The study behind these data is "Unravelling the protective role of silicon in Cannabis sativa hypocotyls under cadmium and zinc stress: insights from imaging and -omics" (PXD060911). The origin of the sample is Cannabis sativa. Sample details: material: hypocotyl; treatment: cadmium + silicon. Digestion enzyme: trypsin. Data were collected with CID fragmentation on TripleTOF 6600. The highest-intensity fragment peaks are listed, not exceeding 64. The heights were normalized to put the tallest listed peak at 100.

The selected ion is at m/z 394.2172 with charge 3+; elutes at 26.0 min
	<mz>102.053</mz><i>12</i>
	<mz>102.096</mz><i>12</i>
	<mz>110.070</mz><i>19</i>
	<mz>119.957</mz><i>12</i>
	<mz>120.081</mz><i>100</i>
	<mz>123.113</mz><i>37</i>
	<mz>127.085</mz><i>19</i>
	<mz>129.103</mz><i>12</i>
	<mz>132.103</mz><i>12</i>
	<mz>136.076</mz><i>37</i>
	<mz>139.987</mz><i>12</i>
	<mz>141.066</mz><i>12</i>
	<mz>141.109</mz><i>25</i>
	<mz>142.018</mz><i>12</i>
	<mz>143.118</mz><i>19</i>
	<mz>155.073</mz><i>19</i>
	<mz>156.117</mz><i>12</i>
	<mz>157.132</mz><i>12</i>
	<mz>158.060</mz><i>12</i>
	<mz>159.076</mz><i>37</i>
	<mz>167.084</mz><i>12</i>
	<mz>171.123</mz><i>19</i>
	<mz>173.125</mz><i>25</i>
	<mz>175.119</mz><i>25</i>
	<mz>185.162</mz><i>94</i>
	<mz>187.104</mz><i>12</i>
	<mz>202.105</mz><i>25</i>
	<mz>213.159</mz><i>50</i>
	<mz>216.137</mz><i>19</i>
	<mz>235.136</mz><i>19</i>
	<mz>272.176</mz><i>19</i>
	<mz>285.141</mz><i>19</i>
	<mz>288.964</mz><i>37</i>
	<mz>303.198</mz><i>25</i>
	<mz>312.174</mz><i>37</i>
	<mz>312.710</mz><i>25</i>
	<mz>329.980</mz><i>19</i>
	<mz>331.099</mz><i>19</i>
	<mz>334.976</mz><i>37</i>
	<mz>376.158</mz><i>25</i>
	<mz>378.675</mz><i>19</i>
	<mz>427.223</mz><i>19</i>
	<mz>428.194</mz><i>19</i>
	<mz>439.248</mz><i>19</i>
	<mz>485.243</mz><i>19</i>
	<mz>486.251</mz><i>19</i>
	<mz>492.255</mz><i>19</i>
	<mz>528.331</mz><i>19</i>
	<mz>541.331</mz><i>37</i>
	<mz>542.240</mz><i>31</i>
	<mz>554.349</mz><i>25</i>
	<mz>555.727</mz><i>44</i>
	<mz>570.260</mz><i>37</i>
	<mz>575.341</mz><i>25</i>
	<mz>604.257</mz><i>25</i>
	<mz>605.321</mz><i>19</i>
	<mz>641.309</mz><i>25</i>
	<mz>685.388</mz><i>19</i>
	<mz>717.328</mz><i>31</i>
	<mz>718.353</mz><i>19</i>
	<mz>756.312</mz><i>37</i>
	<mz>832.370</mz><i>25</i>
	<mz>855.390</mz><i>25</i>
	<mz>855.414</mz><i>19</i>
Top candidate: IVIVDVDDHR
Reliability: very strong
Chemical formula: C51H85N15O17
Intensity explained: 21%
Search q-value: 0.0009
Annotated peaks:
	<mz>102.053</mz><i>12</i> <n/a>
	<mz>102.096</mz><i>12</i> <n/a>
	<mz>110.070</mz><i>19</i> <imm H>
	<mz>119.957</mz><i>12</i> <n/a>
	<mz>120.081</mz><i>100</i> <n/a>
	<mz>123.113</mz><i>37</i> <n/a>
	<mz>127.085</mz><i>19</i> <n/a>
	<mz>129.103</mz><i>12</i> <n/a>
	<mz>132.103</mz><i>12</i> <n/a>
	<mz>136.076</mz><i>37</i> <n/a>
	<mz>139.987</mz><i>12</i> <n/a>
	<mz>141.066</mz><i>12</i> <n/a>
	<mz>141.109</mz><i>25</i> <n/a>
	<mz>142.018</mz><i>12</i> <n/a>
	<mz>143.118</mz><i>19</i> <n/a>
	<mz>155.073</mz><i>19</i> <n/a>
	<mz>156.117</mz><i>12</i> <n/a>
	<mz>157.132</mz><i>12</i> <n/a>
	<mz>158.060</mz><i>12</i> <n/a>
	<mz>159.076</mz><i>37</i> <n/a>
	<mz>167.084</mz><i>12</i> <n/a>
	<mz>171.123</mz><i>19</i> <n/a>
	<mz>173.125</mz><i>25</i> <n/a>
	<mz>175.119</mz><i>25</i> <y1>
	<mz>185.162</mz><i>94</i> <a2>
	<mz>187.104</mz><i>12</i> <n/a>
	<mz>202.105</mz><i>25</i> <n/a>
	<mz>213.159</mz><i>50</i> <b2>
	<mz>216.137</mz><i>19</i> <n/a>
	<mz>235.136</mz><i>19</i> <n/a>
	<mz>272.176</mz><i>19</i> <n/a>
	<mz>285.141</mz><i>19</i> <n/a>
	<mz>288.964</mz><i>37</i> <n/a>
	<mz>303.198</mz><i>25</i> <n/a>
	<mz>312.174</mz><i>37</i> <y2>
	<mz>312.710</mz><i>25</i> <n/a>
	<mz>329.980</mz><i>19</i> <n/a>
	<mz>331.099</mz><i>19</i> <n/a>
	<mz>334.976</mz><i>37</i> <n/a>
	<mz>376.158</mz><i>25</i> <n/a>
	<mz>378.675</mz><i>19</i> <y6++>
	<mz>427.223</mz><i>19</i> <n/a>
	<mz>428.194</mz><i>19</i> <y7++>
	<mz>439.248</mz><i>19</i> <n/a>
	<mz>485.243</mz><i>19</i> <n/a>
	<mz>486.251</mz><i>19</i> <n/a>
	<mz>492.255</mz><i>19</i> <n/a>
	<mz>528.331</mz><i>19</i> <n/a>
	<mz>541.331</mz><i>37</i> <n/a>
	<mz>542.240</mz><i>31</i> <y4>
	<mz>554.349</mz><i>25</i> <n/a>
	<mz>555.727</mz><i>44</i> <n/a>
	<mz>570.260</mz><i>37</i> <n/a>
	<mz>575.341</mz><i>25</i> <n/a>
	<mz>604.257</mz><i>25</i> <n/a>
	<mz>605.321</mz><i>19</i> <n/a>
	<mz>641.309</mz><i>25</i> <y5>
	<mz>685.388</mz><i>19</i> <n/a>
	<mz>717.328</mz><i>31</i> <n/a>
	<mz>718.353</mz><i>19</i> <n/a>
	<mz>756.312</mz><i>37</i> <n/a>
	<mz>832.370</mz><i>25</i> <n/a>
	<mz>855.390</mz><i>25</i> <y7>
	<mz>855.414</mz><i>19</i> <n/a>